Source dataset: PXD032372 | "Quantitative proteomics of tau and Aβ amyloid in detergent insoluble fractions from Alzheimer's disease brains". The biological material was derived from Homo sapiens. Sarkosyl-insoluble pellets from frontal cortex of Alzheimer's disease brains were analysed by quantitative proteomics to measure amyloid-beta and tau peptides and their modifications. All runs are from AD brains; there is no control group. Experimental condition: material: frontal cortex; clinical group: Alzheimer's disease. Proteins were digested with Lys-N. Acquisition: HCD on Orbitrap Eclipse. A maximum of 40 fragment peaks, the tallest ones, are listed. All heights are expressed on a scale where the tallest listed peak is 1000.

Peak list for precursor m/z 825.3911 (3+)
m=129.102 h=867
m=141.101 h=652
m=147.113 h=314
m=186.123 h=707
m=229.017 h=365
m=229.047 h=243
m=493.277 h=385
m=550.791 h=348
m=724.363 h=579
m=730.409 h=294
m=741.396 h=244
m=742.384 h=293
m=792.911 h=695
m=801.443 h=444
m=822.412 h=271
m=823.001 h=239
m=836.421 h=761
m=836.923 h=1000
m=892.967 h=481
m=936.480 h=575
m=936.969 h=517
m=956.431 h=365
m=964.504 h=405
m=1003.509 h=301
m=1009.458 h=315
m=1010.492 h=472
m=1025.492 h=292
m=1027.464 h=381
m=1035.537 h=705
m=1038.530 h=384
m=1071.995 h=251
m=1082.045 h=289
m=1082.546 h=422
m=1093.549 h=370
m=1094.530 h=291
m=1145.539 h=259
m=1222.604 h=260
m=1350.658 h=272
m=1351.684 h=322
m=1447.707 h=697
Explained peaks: y1 +K at 147.113 | y6 at 730.409 | y7 +A at 801.443 | y8 +Y at 964.504 | y9 +E at 1093.549 | y10 +E at 1222.604 | y12 +GA at 1350.658 | y13 +P at 1447.707 | y13++ at 724.363 | b1 +(+57.02)-K at 186.123 | b7 at 956.431 | b8 +A at 1027.464 | y1-H2O at 129.102 | b8-H2O at 1009.458
Candidate: (+57.02)-KFC(+57.02)DYGKAPGAEEYAQQDVLK, 0.65; alternatively K(+57.02)FC(+57.02)DYGKAPGAEEYAQQDVLK, 0.10
Positional isomers that this scan does not fully resolve.